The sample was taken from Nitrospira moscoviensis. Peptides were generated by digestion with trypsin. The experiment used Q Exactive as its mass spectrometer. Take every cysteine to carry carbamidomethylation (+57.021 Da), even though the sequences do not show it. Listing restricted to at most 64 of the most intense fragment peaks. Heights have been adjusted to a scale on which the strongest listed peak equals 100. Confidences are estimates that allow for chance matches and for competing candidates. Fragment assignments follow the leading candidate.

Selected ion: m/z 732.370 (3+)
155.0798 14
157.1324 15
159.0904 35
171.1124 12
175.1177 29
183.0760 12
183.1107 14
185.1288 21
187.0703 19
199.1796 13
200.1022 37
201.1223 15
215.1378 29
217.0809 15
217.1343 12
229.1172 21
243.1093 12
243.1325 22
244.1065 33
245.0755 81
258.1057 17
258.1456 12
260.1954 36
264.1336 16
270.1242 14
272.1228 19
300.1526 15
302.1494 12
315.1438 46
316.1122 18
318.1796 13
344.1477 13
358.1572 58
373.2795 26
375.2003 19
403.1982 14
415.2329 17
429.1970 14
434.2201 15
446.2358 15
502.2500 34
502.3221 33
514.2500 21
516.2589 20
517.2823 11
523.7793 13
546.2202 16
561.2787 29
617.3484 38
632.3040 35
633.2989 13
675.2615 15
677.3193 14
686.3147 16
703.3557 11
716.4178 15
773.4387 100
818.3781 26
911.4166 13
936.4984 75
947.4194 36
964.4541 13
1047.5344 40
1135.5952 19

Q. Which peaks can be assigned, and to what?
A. 260.1954 -> y(2) +LK, 373.2795 -> y(3) +L, 502.3221 -> y(4) +E, 617.3484 -> y(5) +D, 716.4178 -> y(6) +V, 773.4387 -> y(7) +G, 936.4984 -> y(8) +Y, 1135.5952 -> y(10) +AQ, 244.1065 -> b(2) +WG, 315.1438 -> b(3) +A, 561.2787 -> b(5) +FV, 703.3557 -> b(7) +AA, 818.3781 -> b(8) +D, 947.4194 -> b(9) +E, 1047.5344 -> y(9)-17, 523.7793 -> y(9)-18^2, 258.1057 -> internal-AAD, 272.1228 -> internal-GVD, 316.1122 -> internal-ADE, 318.1796 -> internal-AFV, 358.1572 -> internal-DEL, 375.2003 -> internal-GAFV, 429.1970 -> internal-ADEL, 159.0904 -> W immonium

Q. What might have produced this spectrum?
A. WGAFVAADELAQYGVDELLK
Confidence: secure, 99%
Other possibilities: n/a

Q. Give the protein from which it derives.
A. Lipoprotein (NITMOv2_0841, A0A0K2G8H7), residues 215 to 234.

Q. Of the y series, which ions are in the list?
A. y2, y3, y4, y5, y6, y7, y8 and y10.